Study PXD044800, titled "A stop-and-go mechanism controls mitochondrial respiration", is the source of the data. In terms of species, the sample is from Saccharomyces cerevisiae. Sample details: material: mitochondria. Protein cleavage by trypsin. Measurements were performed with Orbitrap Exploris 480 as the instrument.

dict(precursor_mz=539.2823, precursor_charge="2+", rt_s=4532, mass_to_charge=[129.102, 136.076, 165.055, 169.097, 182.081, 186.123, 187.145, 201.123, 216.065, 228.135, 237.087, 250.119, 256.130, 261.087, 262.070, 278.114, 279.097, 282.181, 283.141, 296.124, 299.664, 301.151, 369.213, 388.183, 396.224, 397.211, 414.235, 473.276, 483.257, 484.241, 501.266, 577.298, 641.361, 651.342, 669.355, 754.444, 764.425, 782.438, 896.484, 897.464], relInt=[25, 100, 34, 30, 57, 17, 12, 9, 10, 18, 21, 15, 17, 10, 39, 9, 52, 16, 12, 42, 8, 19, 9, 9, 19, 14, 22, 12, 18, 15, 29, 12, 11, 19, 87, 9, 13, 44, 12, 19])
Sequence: GKDLSPAINY
Probability correct: 0.99
Next best: none found
Modifications: none
Elemental formula: C48H76N12O16
Theoretical neutral mass: 1076.5502 Da
Precursor mass error: -0.2 ppm
Matched intensity: 79%
Bonds covered: 8 of 9
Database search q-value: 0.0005
Protein match: Cytochrome b-c1 complex subunit 2, mitochondrial (QCR2, P07257)
Residues: 311-320
Protein's organism: Saccharomyces cerevisiae
Stretches of unproven order: G1-K2
Fragment annotation: Y immonium (136.076); b2-NH3+ (169.097); y1+ (182.081); b2+ (186.123); internal-LS (201.123); internal-IN (228.135); internal-SPA (256.130); y2-H2O+ (278.114); y2-NH3+ (279.097); internal-PAI (282.181); b3-H2O+ (283.141); y2+ (296.124); b6++ (299.664); b3+ (301.151); internal-LSPA (369.213); b4-H2O+ (396.224); b4-NH3+ (397.211); b4+ (414.235); a5+ (473.276); b5-H2O+ (483.257); b5-NH3+ (484.241); b5+ (501.266); y5+ (577.298); a7+ (641.361); b7-H2O+ (651.342); b7+ (669.355); a8+ (754.444); b8-H2O+ (764.425); b8+ (782.438); b9+ (896.484)